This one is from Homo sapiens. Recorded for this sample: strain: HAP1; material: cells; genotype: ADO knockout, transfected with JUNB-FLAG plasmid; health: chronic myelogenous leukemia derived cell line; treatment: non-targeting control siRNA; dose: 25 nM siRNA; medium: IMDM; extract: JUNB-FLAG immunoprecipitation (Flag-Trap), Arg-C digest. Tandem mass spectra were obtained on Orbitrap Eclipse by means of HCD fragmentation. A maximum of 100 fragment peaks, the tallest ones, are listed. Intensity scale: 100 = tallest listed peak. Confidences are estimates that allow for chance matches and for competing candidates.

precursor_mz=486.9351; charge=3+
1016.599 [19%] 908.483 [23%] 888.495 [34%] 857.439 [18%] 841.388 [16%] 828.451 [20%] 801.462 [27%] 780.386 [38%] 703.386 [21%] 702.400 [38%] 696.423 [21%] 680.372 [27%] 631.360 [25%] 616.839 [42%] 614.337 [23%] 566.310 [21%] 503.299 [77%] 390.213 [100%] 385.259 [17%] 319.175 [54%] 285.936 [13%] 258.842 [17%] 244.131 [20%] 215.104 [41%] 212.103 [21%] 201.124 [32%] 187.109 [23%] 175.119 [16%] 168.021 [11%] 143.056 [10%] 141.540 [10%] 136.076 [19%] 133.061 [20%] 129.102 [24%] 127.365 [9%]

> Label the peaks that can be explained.
175.119 is y1 | 187.109 is a2 | 215.104 is b2 | 244.131 is int(DK) | 319.175 is y3 | 390.213 is y4 | 503.299 is y5 | 566.310 is y11 2+ | 614.337 is y6-NH3 | 631.360 is y6 | 680.372 is y13 2+ | 702.400 is y7 | 801.462 is y8 | 828.451 is b8 | 888.495 is y9 | 1016.599 is y10

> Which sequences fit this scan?
  VDLDKSVAQLAGSR (secure)